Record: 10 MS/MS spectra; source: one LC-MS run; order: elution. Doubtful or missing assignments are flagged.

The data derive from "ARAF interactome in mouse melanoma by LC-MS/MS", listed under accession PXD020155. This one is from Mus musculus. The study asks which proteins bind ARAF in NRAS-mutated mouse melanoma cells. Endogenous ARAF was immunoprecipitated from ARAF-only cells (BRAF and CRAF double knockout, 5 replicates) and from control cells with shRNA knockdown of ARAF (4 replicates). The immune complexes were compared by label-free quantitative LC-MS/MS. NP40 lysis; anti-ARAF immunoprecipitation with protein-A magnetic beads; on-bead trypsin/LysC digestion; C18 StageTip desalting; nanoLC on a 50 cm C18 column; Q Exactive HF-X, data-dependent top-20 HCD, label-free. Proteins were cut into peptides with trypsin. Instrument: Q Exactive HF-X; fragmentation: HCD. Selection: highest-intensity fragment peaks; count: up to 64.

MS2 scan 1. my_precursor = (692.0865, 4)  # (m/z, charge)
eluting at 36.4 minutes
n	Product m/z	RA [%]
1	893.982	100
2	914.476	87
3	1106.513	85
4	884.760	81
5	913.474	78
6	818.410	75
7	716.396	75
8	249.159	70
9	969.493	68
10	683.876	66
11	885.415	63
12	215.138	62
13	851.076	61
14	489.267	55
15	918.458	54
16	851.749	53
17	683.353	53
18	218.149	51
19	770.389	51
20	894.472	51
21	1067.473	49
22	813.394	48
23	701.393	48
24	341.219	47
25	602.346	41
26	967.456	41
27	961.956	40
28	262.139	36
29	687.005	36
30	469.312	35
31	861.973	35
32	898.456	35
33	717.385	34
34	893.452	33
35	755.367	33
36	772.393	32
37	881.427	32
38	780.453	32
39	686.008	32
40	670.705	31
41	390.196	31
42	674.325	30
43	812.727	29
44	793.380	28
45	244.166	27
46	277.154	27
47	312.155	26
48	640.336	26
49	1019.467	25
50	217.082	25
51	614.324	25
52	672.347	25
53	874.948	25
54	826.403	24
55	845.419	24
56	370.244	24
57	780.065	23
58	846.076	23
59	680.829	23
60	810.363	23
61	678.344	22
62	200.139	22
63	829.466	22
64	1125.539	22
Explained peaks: y2 at 218.15 | y6 at 701.39 | y9 at 1067.47 | y17++ at 967.46 | y22+++ at 812.73 | y23+++ at 851.08 | y24+++ at 884.76 | b2 at 215.14 | b15++ at 793.38 | y2-H2O at 200.14 | y7-H3PO4 at 770.39 | y8-H3PO4 at 898.46 | y9-H3PO4 at 969.49 | b3-H2O at 312.16
First choice: ITDSEASKPKDVQDAIAQS[Phospho]PEKEAK
Probability correct: 85%
Next best: nothing close
Source protein: SAFB-like transcription modulator (Sltm, Q8CH25)
Order not shown by the fragments: S4-K8, P9-A15, A17-S19, P20-E23, A24-K25

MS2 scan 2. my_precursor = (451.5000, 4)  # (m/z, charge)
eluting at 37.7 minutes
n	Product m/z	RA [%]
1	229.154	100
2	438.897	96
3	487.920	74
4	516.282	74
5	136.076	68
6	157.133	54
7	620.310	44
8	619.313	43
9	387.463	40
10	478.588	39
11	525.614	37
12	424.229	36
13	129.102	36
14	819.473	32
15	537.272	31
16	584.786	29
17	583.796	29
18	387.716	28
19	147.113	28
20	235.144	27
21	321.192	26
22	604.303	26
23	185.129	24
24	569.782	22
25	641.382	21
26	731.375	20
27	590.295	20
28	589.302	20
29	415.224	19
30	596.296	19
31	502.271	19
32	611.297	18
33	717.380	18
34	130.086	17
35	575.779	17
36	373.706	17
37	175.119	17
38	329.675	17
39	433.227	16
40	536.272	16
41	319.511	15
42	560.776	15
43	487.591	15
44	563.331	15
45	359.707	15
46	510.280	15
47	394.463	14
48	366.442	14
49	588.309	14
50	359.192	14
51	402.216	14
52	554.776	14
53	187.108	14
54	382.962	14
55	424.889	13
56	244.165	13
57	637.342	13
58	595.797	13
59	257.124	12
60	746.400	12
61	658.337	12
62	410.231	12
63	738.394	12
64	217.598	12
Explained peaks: y2 at 229.15 | y7 at 819.47 | y8+++ at 319.51 | b8 at 746.40 | b8++ at 373.71 | b9++ at 424.23 | b11++ at 536.27 | b13+++ at 438.90 | b14++ at 731.38 | b14+++ at 487.92 | b15+++ at 525.61 | b7-NH3 at 658.34 | b7-NH3++ at 329.68 | b9-H2O++ at 415.22
First choice: HGRPGIGATHSSRFIPL
Probability correct: 55%
Next best: nothing close

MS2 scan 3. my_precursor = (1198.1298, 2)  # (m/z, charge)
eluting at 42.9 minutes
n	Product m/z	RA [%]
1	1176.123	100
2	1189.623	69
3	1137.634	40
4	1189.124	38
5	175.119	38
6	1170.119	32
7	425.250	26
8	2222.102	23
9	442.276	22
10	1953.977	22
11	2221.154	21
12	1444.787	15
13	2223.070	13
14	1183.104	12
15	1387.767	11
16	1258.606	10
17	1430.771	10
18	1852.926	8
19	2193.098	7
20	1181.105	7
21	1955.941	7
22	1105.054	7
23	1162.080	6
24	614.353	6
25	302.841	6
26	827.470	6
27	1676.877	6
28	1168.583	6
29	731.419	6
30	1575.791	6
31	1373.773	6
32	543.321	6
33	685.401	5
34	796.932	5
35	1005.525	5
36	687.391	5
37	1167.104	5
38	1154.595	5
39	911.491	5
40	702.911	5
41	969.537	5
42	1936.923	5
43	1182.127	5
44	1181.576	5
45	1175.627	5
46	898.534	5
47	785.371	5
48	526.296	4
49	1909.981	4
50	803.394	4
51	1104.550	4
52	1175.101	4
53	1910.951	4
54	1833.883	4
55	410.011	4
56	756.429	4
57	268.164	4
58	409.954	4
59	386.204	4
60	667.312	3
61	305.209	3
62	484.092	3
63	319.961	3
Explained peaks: y1 at 175.12 | y4 at 442.28 | y5 at 543.32 | y6 at 614.35 | y7 at 685.40 | y8 at 756.43 | y9 at 827.47 | y11 at 969.54 | y13 at 1137.63 | y15++ at 702.91 | y16++ at 731.42 | y17++ at 796.93 | y19++ at 911.49 | y21++ at 1005.53 | b4 at 386.20 | b8 at 803.39 | b12 at 1258.61 | b20 at 1852.93 | b21 at 1953.98 | b24 at 2221.15 | y4-NH3 at 425.25 | y5-NH3 at 526.30 | y15-NH3 at 1387.77 | y16-NH3 at 1444.79 | y18-NH3 at 1676.88 | y23-NH3++ at 1104.55 | b8-H2O at 785.37 | b21-NH3 at 1936.92 | precursor-H2O++ at 1189.12 | precursor-NH3++ at 1189.62 | internal PAV at 268.16 | y23-NH3++ 13C at 1105.05
First choice: VANTSTQTMGPR[Methyl]PAAAAAAATPAVR
Probability correct: 85%
Next best: nothing close
Source protein: Polyadenylate-binding protein 1 (Pabpc1, P29341)
Order not shown by the fragments: V1-T4, S5-T6, Q7-T8, P11-R12, P13-A14, P22-V24

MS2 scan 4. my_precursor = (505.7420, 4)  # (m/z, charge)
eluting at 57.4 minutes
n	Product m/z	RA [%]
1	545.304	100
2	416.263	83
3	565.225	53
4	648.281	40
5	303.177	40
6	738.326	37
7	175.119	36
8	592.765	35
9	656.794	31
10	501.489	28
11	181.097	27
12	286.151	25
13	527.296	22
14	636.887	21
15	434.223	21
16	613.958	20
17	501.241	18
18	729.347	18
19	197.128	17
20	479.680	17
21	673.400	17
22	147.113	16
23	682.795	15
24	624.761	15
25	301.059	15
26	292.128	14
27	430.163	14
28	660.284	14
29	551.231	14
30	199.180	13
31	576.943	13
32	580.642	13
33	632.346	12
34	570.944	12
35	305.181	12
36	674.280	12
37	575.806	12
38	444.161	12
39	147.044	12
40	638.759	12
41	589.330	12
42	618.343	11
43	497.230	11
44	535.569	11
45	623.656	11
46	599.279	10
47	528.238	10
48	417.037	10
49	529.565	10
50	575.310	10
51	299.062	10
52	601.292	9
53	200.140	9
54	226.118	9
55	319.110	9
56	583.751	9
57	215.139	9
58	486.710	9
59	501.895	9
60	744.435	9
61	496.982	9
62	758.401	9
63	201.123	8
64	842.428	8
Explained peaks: y1 at 175.12 | y2 at 303.18 | y3 at 416.26 | y4 at 545.30 | y5 at 673.40 | y6 at 744.44 | y14+++ at 576.94 | b2 at 292.13 | b12++ at 738.33 | y2-NH3 at 286.15 | y4-H2O at 527.30 | precursor-H2O++++ at 501.24 | precursor-NH3++++ at 501.49
First choice: YQEVTNNLEFAKELQR + a calcium ion in place of two protons (+37.947 Da) (site open)
Probability correct: 40%
Next best: nothing close

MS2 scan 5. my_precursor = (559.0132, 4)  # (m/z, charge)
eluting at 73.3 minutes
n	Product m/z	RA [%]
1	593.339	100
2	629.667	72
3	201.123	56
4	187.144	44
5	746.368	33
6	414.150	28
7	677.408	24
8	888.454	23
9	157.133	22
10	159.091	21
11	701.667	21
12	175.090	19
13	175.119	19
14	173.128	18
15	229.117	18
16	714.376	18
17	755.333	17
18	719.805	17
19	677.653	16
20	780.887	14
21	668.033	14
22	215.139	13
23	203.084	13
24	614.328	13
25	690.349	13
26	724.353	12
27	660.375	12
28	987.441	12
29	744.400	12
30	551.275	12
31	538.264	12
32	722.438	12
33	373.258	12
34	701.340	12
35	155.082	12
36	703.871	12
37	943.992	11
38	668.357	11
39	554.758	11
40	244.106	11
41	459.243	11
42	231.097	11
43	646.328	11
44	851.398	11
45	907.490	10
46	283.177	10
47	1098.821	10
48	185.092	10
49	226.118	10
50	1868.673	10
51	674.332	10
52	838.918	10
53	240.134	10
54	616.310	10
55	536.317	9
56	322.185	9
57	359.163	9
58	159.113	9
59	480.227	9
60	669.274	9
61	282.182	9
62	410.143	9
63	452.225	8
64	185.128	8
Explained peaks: y1 at 175.12 | y3 at 373.26 | y4 at 536.32 | y5 at 593.34 | y11++ at 668.36 | y12++ at 703.87 | y15++ at 851.40 | y18+++ at 677.65 | y19+++ at 701.34 | b2 at 203.08 | a2 at 175.09 | precursor-NH3++++ at 554.76 | immonium W at 159.09
First choice: MATEVAADALGEEWKGYVVR + a calcium ion in place of two protons (+37.947 Da) (site open)
Probability correct: 40%
Next best: nothing close

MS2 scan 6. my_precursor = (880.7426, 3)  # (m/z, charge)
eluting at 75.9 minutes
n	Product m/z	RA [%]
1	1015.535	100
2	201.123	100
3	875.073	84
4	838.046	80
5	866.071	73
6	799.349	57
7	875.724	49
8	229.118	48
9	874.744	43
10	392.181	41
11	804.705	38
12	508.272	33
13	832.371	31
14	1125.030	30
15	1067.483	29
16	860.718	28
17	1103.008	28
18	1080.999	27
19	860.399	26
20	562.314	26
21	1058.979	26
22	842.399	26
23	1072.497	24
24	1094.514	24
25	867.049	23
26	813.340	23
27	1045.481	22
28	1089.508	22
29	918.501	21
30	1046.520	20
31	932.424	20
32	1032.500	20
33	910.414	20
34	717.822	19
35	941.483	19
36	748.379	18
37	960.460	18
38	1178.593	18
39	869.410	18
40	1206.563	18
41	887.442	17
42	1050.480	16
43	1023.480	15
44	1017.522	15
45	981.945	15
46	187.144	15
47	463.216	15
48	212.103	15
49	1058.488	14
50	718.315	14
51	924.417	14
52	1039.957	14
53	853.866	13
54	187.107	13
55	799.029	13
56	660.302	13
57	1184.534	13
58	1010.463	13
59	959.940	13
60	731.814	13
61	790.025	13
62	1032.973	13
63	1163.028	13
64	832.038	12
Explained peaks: none
First choice: not identified

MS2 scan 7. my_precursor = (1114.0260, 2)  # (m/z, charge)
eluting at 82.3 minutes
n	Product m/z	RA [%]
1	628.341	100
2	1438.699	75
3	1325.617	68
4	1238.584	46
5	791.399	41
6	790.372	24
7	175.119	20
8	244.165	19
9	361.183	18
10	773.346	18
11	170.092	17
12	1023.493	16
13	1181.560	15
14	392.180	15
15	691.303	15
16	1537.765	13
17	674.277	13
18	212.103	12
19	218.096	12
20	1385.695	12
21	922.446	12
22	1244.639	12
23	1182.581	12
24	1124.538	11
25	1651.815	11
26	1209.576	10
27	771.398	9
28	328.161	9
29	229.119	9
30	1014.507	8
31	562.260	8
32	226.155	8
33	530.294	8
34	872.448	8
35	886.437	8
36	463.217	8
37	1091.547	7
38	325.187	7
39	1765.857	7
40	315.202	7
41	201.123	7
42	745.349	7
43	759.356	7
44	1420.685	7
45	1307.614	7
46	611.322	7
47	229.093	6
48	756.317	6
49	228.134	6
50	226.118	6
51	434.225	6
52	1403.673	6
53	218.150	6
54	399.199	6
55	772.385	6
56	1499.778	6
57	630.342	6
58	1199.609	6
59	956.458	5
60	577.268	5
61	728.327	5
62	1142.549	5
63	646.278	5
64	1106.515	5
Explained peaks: none
First choice: unknown

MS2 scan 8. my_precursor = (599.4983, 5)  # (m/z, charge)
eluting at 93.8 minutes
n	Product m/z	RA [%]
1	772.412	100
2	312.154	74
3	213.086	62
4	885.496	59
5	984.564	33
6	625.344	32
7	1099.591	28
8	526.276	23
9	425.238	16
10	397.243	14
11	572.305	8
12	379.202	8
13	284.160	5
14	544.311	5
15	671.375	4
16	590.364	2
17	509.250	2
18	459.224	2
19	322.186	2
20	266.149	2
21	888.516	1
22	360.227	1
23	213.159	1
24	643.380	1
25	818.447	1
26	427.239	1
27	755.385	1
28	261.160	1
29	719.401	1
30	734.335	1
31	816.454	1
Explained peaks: y5 at 590.36 | y6 at 719.40 | y7 at 816.45 | y8-H2O at 885.50 | y13-NH3++ at 755.39
First choice: ITGMLLEIDNSELLHMLESPESLRSK, carrying a calcium ion in place of two protons (+37.947 Da) at an undetermined site
Probability correct: 40%
Next best: nothing close

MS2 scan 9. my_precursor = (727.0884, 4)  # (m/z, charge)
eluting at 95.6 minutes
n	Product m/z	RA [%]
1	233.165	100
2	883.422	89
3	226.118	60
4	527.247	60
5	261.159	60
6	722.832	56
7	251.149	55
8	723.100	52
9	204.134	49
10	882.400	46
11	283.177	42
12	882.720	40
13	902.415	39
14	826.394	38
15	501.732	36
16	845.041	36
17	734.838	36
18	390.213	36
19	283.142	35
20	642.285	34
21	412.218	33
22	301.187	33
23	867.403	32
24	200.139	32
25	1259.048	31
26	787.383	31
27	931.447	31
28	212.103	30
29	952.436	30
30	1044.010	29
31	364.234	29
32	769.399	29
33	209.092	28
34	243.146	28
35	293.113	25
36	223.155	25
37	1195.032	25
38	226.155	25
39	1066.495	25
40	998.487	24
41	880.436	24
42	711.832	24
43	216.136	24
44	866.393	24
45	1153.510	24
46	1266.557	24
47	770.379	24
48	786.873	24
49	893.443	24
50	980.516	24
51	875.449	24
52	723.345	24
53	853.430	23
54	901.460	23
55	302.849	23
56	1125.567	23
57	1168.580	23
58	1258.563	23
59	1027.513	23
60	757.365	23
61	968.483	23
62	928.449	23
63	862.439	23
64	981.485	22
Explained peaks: y2 at 204.13 | y3 at 390.21 | y12++ at 786.87 | y15++ at 952.44 | y21++ at 1266.56 | y22+++ at 882.40 | b2 at 261.16 | b21++ at 1258.56 | b2-H2O at 243.15 | a2 at 233.17 | precursor-NH3++++ at 722.83
First choice: LFIGGLSFETTEESLRNYYEQWGK + a calcium ion in place of two protons (+37.947 Da) (site open)
Probability correct: 40%
Next best: nothing close

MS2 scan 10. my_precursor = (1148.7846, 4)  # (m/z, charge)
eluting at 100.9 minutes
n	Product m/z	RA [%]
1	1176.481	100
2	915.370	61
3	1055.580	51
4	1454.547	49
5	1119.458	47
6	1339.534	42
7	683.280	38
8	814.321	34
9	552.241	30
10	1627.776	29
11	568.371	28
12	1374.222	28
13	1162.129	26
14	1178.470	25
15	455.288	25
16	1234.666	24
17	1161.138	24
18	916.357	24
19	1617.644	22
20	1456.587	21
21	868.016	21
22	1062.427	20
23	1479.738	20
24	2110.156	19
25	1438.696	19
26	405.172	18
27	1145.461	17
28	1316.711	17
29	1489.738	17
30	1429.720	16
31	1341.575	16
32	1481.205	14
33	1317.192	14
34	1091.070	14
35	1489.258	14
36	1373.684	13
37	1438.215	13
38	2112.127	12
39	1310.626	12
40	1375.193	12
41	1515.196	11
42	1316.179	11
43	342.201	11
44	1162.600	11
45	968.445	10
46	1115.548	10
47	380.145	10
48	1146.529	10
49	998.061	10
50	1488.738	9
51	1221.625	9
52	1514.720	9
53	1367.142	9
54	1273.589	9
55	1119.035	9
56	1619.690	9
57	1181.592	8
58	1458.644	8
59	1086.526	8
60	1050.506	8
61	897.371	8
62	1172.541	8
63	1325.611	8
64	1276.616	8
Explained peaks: none
First choice: not identified